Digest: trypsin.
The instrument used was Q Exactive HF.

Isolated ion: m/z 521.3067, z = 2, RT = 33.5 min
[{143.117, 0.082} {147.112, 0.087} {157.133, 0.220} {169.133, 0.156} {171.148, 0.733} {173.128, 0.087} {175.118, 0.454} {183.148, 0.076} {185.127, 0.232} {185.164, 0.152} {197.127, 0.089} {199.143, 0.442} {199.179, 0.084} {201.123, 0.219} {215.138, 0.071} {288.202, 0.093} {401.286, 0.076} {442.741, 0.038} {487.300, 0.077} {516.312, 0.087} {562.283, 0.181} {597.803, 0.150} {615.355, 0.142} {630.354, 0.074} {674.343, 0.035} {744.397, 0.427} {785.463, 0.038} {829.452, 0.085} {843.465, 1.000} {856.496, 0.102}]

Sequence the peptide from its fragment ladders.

The 2+ precursor ion, m/z 521.3067, has neutral mass 1040.599 Da.

Stepping through the y ions from the C-terminus, beginning from water plus a proton (19.018):
y1 175.118: +156.100 = R
y2 288.202: +113.084 = L/I
y3 401.286: +113.084 = L/I
y4 516.312: +115.026 = D
y5 630.354: +114.042 = N
y6 744.397: +114.043 = N
y7 843.465: +99.068 = V
End of the y ladder to MH+: 198.14 = a mass that would fit V + V

Reading, N- to C-terminus: <gap 198.14>VNNDLLR (unresolved stretches are given as masses). Leu and Ile weigh the same, so both are written L.

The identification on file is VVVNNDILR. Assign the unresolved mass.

198.14: VV, 198.137 by calculation
Its calculated mass is 1040.598 Da, and the precursor gives 1040.599.

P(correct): 99%
Assignments: 843.47 -> y7, 171.15 -> a2, 175.12 -> y1, 199.14 -> b2, 744.40 -> y6, 288.20 -> y2, 516.31 -> y4, 401.29 -> y3, 630.35 -> y5